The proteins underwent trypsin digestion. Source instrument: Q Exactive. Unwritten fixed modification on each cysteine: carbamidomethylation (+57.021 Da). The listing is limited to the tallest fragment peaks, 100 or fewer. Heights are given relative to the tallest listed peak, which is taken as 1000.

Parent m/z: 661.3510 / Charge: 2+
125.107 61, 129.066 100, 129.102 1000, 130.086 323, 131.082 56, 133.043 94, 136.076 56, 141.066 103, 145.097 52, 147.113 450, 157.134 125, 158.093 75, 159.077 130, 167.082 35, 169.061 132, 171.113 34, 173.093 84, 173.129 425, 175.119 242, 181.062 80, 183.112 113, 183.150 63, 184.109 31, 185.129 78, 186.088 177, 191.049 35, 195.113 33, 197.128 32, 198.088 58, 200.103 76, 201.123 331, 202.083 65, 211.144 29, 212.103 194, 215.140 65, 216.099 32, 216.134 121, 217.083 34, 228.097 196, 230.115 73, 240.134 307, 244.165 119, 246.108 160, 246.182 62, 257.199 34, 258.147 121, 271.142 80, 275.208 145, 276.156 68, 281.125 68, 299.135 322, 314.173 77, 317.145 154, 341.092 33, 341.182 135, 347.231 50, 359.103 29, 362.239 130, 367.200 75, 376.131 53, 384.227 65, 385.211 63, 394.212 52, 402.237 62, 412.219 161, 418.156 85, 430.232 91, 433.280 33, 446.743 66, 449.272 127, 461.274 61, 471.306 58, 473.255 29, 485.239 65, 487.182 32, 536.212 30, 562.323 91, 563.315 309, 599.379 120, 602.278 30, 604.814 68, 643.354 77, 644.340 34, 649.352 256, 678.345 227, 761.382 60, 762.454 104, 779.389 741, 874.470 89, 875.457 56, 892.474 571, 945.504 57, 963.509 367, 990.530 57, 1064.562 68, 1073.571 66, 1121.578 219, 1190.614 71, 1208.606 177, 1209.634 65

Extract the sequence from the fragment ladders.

The precursor sits at m/z 661.3510 with charge 2+, so the neutral mass is 1320.687 Da.

Series: y; read from: C-terminus; start: water plus a proton (19.018):
y1 147.113: +128.095 = K
y2 275.208: +128.095 = K
y3 362.239: +87.031 = S
y4 449.272: +87.033 = S
y5 563.315: +114.043 = N
y6 678.345: +115.030 = D
y7 779.389: +101.044 = T
y8 892.474: +113.085 = L/I
y9 963.509: +71.035 = A
y10 1064.562: +101.053 = T
y11 1121.578: +57.016 = G
y12 1208.606: +87.028 = S
Whole peptide (MH+) minus the last y ion: 113.09 = L/I

b series (read from the N-terminus; start 1.007, a proton):
b2 201.123: +200.116 = a gap that may be L/I + S, or T + V (this step gives no order)
b3 258.147: +57.024 = G
b5 430.232: +172.085 = a gap that may be A + T (this step gives no order)

Matched to LSGTALTDNSSKK, 1320.689 Da calc. The ladders do not distinguish L from I.

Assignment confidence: almost certain, 99%
Annotated peaks:
| m/z | ion |
|---|---|
| 129.102 | y1-H2O |
| 130.086 | y1-NH3 |
| 131.082 | internal GT-CO |
| 141.066 | internal GT-H2O |
| 145.097 | internal TA-CO |
| 147.113 | y1 |
| 157.134 | internal AL-CO |
| 159.077 | internal GT |
| 173.093 | internal TA |
| 173.129 | a2 |
| 183.112 | b2-H2O |
| 185.129 | internal AL |
| 197.128 | internal LT-H2O |
| 201.123 | b2 |
| 202.083 | internal NS |
| 212.103 | internal GTA-H2O |
| 215.140 | internal LT |
| 216.134 | internal SK |
| 217.083 | internal TD |
| 228.097 | internal SGT-H2O |
| 230.115 | internal GTA |
| 240.134 | b3-H2O |
| 246.108 | internal SGT |
| 257.199 | y2-H2O |
| 258.147 | b3 |
| 275.208 | y2 |
| 317.145 | internal SGTA |
| 341.182 | b4-H2O |
| 362.239 | y3 |
| 402.237 | a5 |
| 412.219 | b5-H2O |
| 418.156 | internal TDNS |
| 430.232 | b5 |
| 446.743 | y8^2+ |
| 449.272 | y4 |
| 473.255 | y9-H2O^2+ |
| 563.315 | y5 |
| 604.814 | y12^2+ |
| 678.345 | y6 |
| 761.382 | y7-H2O |
| 779.389 | y7 |
| 874.470 | y8-H2O |
| 875.457 | y8-NH3 |
| 892.474 | y8 |
| 945.504 | y9-H2O |
| 963.509 | y9 |
| 1064.562 | y10 |
| 1121.578 | y11 |
| 1190.614 | y12-H2O |
| 1208.606 | y12 |
Apparently also in the isolation window: GQM(+15.99)NNLSTNTVK, charge 2, m/z 661.82; its peaks: b2 186.088, y2 246.182, y3 347.231, y4 461.274, y5 562.323, y6 649.352